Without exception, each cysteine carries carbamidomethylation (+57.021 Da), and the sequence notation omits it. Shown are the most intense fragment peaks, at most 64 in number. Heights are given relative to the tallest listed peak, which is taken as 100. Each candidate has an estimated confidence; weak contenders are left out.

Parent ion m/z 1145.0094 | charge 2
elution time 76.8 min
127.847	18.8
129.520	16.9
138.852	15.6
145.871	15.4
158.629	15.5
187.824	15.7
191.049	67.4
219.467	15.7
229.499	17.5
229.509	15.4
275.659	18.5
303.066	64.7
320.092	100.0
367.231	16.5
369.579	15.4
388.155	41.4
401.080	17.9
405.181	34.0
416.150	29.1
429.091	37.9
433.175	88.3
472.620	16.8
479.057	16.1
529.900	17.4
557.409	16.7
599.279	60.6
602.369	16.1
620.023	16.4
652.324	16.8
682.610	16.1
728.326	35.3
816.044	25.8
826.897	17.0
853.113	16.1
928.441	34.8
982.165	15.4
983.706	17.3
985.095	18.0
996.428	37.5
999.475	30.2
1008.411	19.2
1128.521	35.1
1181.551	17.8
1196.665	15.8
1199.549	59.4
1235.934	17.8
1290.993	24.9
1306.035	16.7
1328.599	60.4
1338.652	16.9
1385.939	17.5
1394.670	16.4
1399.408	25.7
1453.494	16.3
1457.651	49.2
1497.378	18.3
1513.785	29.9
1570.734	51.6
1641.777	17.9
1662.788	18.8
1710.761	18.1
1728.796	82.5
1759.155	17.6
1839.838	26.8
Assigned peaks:
* 599.279 = y5
* 728.326 = y6 +E
* 928.441 = y8 +SL
* 999.475 = y9 +A
* 1128.521 = y10 +E
* 1199.549 = y11 +A
* 1328.599 = y12 +E
* 1457.651 = y13 +E
* 1570.734 = y14 +L
* 1641.777 = y15 +A
* 1728.796 = y16 +S
* 191.049 = b1 +(carb)-M(ox)
* 320.092 = b2 +E
* 433.175 = b3 +L
* 1181.551 = y11-18
* 1710.761 = y16-18
* 1839.838 = y17-17
* 405.181 = a3
Suggested sequence: (carb)-M(ox)ELQSALEEAEASLEHEEGK
Confidence: high
Modified residues: carbamylation on the N-terminus and oxidation on M1
Chemical formula: C93H149N25O40S
Bonds covered: 14 of 19
Protein match: Myosin-7 (MYH7, P12883)
Protein positions: 1538-1557
Species: Homo sapiens
Measured neutral mass: 2288.004 Da

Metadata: In terms of species, the sample is from Homo sapiens. Sample conditions: clinical group: histologically normal; time: adult; material: esophagus; extract: basic reversed-phase peptide fractionation; method: basic reversed-phase fractionation, LTQ Orbitrap Elite; fraction: 22. Cleavage enzyme: trypsin. The method of fragmentation was HCD.